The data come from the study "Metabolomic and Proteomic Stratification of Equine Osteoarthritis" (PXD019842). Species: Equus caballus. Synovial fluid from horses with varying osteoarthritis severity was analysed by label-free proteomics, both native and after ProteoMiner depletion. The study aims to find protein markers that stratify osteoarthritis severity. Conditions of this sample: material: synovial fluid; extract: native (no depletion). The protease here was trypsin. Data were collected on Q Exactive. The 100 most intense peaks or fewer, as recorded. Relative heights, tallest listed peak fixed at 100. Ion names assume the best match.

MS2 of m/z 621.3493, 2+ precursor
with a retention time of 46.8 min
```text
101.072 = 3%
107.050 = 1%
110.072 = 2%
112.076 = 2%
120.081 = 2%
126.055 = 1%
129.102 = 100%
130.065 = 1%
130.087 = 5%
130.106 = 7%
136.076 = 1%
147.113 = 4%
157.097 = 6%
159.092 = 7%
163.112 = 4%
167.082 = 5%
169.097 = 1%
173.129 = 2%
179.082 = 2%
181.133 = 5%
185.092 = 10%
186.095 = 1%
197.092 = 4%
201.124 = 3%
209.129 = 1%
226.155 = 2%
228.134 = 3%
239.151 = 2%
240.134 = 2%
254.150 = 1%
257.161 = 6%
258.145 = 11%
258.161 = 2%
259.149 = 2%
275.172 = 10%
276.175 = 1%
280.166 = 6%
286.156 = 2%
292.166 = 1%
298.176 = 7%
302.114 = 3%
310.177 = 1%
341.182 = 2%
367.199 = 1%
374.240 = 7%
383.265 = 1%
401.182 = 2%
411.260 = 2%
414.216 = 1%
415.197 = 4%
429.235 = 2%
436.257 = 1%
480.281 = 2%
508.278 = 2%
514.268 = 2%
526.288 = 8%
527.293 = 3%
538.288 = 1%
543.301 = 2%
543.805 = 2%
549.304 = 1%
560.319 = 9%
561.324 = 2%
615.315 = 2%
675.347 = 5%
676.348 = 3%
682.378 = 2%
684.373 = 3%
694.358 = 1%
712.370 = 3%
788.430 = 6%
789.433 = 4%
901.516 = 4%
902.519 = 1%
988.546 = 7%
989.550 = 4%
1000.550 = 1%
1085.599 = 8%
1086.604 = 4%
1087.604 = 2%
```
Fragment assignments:
| m/z | ion |
|---|---|
| 147.11 | y1 |
| 275.17 | y2 |
| 374.24 | y3 |
| 560.32 | y4 |
| 675.35 | y5 |
| 788.43 | y6 |
| 901.52 | y7 |
| 988.55 | y8 |
| 1085.60 | y9 |
| 543.30 | y9²⁺ |
| 157.10 | b1 |
| 254.15 | b2 |
| 341.18 | b3 |
| 682.38 | b6 |
| 130.09 | y1-NH3 |
| 257.16 | y2-H2O |
| 258.15 | y2-NH3 |
| 436.26 | b4-H2O |
| 129.10 | a1 |
| 226.16 | a2 |
| 167.08 | PS-H2O internal |
| 173.13 | SI-CO internal |
| 185.09 | PS internal |
| 201.12 | SI internal |
| 228.13 | VQ internal |
| 258.16 | WV-CO internal |
| 280.17 | PSI-H2O internal |
| 286.16 | WV internal |
| 298.18 | PSI internal |
| 302.11 | DW internal |
| 401.18 | DWV internal |
| 411.26 | PSIL internal |
| 414.22 | WVQ internal |
| 415.20 | LDW internal |
| 429.24 | SILD internal |
| 514.27 | LDWV internal |
| 526.29 | PSILD internal |
| 712.37 | PSILDW internal |
| 101.07 | immonium Q |
| 159.09 | immonium W |
| 130.11 | a1 M+1 |
| 186.10 | PS internal M+1 |
| 259.15 | y2-NH3 M+1 |
| 276.18 | y2 M+1 |
| 527.29 | PSILD internal M+1 |
| 543.81 | y9²⁺ M+1 |
| 561.32 | y4 M+1 |
| 676.35 | y5 M+1 |
| 789.43 | y6 M+1 |
| 902.52 | y7 M+1 |
| 989.55 | y8 M+1 |
| 1086.60 | y9 M+1 |
| 1087.60 | y9 M+2 |
Putative IDs:
* (cam)-VPSILDWVQK (confidence 0.90)
Modifications: carbamidomethylation on the N-terminus | Molecular formula: C58H92N14O16 | Precursor mass error: +2.0 ppm | Share of listed intensity explained: 86% | Bonds covered: 9 of 9 | Source protein: Haptoglobin (LOC100067869, F6XWM5) | Neutral mass: 1240.684 Da | Order not shown by the fragments: none